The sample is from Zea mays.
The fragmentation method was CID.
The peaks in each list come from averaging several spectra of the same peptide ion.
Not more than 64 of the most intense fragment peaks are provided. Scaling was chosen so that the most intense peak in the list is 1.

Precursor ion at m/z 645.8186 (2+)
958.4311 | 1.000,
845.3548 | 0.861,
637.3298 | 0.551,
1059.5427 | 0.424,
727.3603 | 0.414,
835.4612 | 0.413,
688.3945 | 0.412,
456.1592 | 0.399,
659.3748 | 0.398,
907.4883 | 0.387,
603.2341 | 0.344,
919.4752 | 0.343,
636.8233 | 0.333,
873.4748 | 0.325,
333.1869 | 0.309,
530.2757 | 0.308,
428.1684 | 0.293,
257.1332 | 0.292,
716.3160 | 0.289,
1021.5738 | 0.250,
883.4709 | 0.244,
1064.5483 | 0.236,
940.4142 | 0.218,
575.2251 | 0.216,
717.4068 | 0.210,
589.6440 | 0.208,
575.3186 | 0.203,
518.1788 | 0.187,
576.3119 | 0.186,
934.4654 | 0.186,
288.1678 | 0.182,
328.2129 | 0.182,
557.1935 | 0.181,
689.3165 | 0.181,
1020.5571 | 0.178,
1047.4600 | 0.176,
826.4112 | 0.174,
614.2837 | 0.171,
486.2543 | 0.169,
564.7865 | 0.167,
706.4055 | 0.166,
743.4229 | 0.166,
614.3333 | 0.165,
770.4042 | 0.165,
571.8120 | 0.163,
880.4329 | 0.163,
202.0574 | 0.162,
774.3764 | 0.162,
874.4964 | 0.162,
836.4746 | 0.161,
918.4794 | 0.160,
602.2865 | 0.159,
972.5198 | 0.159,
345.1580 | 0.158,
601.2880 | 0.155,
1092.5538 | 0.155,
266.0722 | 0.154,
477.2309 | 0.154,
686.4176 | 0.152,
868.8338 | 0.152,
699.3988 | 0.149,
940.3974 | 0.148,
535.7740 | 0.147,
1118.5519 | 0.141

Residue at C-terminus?
The residue is lysine (K).

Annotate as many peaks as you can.
b8 at 958.4311, b7 at 845.3548, y8 at 1059.5427, y6 at 835.4612, y5 at 688.3945, b4 at 456.1592, b5 at 603.2341, y2 at 333.1869, y8++ at 530.2757, a4 at 428.1684, b6 at 716.3160, b8-H2O at 940.4142, a5 at 575.2251, y4 at 575.3186, y6 13C at 836.4746, y7 at 972.5198, y9-H2O++ at 601.2880

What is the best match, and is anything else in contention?
#1 AC[+57.0215]SHFIELWK (prob. 99%)

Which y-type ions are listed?
y2, y4, y5, y6, y7 and y8.

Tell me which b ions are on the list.
b4, b5, b6, b7 and b8.

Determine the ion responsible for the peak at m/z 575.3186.
m/z 575.3186 is identified as y4, representing the last 4 residues (ELWK), charge 1+.